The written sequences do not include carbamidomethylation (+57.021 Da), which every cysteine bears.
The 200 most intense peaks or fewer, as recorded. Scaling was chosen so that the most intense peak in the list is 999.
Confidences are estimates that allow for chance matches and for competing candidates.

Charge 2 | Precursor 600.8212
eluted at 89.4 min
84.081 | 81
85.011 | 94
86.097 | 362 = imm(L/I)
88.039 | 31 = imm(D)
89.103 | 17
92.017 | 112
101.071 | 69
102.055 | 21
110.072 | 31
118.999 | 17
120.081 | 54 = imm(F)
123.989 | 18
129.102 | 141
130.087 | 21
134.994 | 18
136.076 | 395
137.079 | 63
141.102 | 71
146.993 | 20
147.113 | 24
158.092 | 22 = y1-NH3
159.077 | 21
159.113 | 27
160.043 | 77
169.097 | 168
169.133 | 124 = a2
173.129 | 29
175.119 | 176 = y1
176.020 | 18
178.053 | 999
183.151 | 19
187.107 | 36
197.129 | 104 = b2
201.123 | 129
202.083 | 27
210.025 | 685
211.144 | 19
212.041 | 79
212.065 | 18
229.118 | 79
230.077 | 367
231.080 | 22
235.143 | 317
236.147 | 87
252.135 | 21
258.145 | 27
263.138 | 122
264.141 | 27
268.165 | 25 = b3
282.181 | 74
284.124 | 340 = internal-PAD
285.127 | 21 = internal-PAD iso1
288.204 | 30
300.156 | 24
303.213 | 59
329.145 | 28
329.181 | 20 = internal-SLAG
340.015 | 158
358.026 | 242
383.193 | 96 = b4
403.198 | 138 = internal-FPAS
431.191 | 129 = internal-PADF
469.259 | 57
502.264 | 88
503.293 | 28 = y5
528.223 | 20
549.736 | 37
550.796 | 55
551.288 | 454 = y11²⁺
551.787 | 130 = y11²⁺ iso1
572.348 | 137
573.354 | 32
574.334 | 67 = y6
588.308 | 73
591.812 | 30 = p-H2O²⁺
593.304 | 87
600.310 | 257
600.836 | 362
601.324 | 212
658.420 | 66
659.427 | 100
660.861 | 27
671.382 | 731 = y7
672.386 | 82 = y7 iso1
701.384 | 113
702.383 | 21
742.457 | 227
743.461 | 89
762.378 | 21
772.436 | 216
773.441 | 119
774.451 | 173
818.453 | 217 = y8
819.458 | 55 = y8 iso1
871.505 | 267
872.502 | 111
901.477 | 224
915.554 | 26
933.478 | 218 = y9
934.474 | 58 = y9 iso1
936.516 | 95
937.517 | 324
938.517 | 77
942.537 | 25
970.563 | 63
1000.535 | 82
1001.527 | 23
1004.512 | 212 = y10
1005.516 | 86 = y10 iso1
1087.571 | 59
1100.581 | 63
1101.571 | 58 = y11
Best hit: VPADFPASLAGR
Match probability: 99%
Runners-up: -
Formula: C54H85N15O16
Monoisotopic mass: 1199.6299 Da
Mass error: -1.7 ppm
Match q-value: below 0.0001
Source protein: Probable transglycolase (PA1171, Q9I4G6)
Location: 236-247
Order not shown by the fragments: S8-G11

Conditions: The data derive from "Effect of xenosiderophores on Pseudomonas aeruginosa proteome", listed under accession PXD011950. The sample was prepared from Pseudomonas aeruginosa PAO1. Sample details: strain: PAO1; material: cell lysate; medium: iron-starvation medium. The digesting enzyme was trypsin. Acquisition was done on Q Exactive.